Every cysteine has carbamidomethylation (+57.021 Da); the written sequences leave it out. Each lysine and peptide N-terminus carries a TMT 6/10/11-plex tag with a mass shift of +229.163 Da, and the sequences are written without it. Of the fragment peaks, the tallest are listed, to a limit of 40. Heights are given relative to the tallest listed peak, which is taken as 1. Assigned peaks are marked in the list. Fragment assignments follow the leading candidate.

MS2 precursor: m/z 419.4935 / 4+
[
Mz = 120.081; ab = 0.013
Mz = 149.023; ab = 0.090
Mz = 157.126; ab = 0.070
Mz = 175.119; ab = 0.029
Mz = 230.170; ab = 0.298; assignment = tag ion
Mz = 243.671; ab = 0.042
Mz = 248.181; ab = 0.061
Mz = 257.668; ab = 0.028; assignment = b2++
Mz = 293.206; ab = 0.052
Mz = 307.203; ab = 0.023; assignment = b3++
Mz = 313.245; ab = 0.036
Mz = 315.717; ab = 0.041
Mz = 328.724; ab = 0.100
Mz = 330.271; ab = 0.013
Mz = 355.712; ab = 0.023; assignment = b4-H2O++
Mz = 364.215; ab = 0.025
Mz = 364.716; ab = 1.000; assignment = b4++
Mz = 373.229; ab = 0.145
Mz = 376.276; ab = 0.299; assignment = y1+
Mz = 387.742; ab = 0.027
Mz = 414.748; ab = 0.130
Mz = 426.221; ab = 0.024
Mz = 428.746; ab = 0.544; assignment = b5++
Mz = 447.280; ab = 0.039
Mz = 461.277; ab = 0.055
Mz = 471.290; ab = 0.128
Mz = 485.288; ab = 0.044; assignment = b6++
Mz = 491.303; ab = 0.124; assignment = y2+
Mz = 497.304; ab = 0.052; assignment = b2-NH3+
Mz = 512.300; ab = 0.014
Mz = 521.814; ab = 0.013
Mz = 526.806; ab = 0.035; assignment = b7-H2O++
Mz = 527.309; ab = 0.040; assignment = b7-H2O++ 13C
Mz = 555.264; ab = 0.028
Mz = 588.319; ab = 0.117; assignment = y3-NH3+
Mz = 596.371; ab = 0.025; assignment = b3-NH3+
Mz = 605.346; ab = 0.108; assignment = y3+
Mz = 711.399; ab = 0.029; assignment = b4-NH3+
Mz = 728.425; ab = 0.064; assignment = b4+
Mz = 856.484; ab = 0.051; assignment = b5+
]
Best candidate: RQVDQLTNDK, near certain
PTMs: only the fixed ones | Elemental formula: C65[13C]8H125N19[15N]2O23 | Calculated monoisotopic mass: 1673.9466 Da | Precursor mass error: -1.0 ppm | Share of listed intensity explained: 71% | Taxon: Homo sapiens | Precursor neutral mass: 1673.945 Da

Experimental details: Sample from Homo sapiens. Experimental condition: material: lung tissue; clinical group: never-smoker lung adenocarcinoma without EGFR or ALK alteration; extract: tryptic peptides, high-pH reversed-phase fraction, global proteome; fraction: 8. Digestion protease: trypsin. Instrument: Q Exactive (fragmentation by HCD).